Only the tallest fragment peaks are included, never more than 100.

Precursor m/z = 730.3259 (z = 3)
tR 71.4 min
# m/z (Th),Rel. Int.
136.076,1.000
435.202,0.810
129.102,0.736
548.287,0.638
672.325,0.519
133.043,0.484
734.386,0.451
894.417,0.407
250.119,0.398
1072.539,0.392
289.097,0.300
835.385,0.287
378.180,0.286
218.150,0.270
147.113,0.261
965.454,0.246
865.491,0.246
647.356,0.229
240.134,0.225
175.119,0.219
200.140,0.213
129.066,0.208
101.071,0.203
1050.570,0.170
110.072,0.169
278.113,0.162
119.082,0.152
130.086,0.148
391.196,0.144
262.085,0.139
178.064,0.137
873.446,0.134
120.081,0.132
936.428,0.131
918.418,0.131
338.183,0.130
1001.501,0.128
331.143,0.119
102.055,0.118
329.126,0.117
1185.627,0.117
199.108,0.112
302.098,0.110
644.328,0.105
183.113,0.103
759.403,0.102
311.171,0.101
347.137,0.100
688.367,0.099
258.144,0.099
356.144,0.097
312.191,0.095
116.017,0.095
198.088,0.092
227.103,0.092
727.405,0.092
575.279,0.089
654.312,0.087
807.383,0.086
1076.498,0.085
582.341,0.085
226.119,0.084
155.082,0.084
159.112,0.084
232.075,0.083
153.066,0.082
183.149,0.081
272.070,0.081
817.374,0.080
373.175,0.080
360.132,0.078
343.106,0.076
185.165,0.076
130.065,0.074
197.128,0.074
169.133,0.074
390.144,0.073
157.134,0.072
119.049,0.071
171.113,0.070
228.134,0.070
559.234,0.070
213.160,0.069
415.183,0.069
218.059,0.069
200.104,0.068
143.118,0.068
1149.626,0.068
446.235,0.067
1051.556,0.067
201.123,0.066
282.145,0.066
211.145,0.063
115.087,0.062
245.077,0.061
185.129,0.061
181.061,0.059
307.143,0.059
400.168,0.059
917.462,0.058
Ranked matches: {"KEDEGLYTC(cam)QAC(cam)SVLGC(cam)AK": 0.99}
Molecular formula: C89H145N25O33S3 | Backbone bonds with an ion: 15 of 18 | Protein match: Vascular endothelial growth factor receptor 2 (KDR, P35968) | Protein's organism: Homo sapiens
Peaks accounted for: imm(Q) = 101.071, imm(E) = 102.055, y1-H2O = 129.102, y1-NH3 = 130.086, imm(C(cam)) = 133.043, imm(Y) = 136.076, internal-GL-CO = 143.118, y1 = 147.113, internal-GL = 171.113, internal-VL-CO = 185.165, internal-QA = 200.104, y2-H2O = 200.140, y2-NH3 = 201.123, internal-VL = 213.160, internal-GC(cam) = 218.059, y2 = 218.150, internal-AC(cam) = 232.075, b2-H2O = 240.134, internal-ED = 245.077, b2 = 258.144, internal-TC(cam) = 262.085, internal-C(cam)Q = 289.097, internal-DEG = 302.098, internal-C(cam)SV-H2O = 329.126, internal-LGC(cam) = 331.143, internal-C(cam)SV = 347.137, b3-NH3 = 356.144, internal-C(cam)QA = 360.132, b3 = 373.175, y3 = 378.180, internal-TC(cam)Q = 390.144, internal-DEGL = 415.183, y4 = 435.202, y5 = 548.287, b5 = 559.234, a6 = 644.328, y6 = 647.356, b6-H2O = 654.312, b6 = 672.325, y7 = 734.386, a7 = 807.383, b7-H2O = 817.374, b7 = 835.385, y8 = 894.417, b8-H2O = 918.418, b8 = 936.428, y9 = 965.454, y10-NH3 = 1076.498

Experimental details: The sample was sourced from Homo sapiens. Sample conditions: strain: HUVEC (primary human umbilical vein endothelial cells); material: endothelial cells; treatment: interleukin 1-beta; extract: cytoplasmic fraction; method: Q Exactive, data-dependent acquisition, label-free. The digestion used trypsin. The fragmentation method was HCD.